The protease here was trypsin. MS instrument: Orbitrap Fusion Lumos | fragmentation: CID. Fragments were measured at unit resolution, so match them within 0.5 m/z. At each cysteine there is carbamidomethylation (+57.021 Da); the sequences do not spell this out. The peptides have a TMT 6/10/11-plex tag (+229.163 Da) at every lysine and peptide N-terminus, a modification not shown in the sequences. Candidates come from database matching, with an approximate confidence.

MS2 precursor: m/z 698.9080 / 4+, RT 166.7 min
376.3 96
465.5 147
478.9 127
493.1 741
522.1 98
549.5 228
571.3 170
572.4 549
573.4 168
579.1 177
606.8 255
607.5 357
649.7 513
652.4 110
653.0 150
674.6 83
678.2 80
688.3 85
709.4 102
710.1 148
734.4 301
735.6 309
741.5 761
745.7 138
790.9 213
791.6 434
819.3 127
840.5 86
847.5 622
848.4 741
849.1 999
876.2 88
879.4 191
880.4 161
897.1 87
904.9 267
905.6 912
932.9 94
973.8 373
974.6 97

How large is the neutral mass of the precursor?
Taking the proton mass 1.00728 off the m/z and then multiplying by 4 gives 2791.603 Da.

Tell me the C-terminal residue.
Lysine [K].

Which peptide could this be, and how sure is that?
- NLNYLHLDYNFNLKPVK, probability 0.99

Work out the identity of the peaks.
y1	376.3
y4^2	465.5
b6^2	493.1
b7^2	549.5
b3	571.3
y3	572.4
y3 13C	573.4
y6^2	579.1
b8^2	606.8
y12^3	649.7
y7^2	652.4
b9^2	688.3
y8^2	709.4
b4	734.4
b14^3 or y14^3	741.5
b10^2	745.7
y9^2	790.9
b11^2	819.3
b5	847.5
y10^2	848.4
b12^2	876.2
y11^2	904.9
b13^2	932.9
y12^2	973.8

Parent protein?
Pre-mRNA-processing-splicing factor 8 (PRPF8, Q6P2Q9), residues 512 to 528.

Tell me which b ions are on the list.
b3, b4, b5, b6, b7, b8, b9, b10, b11, b12 and b13.

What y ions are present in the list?
y1, y3, y4, y6, y7, y8, y9, y10, y11 and y12.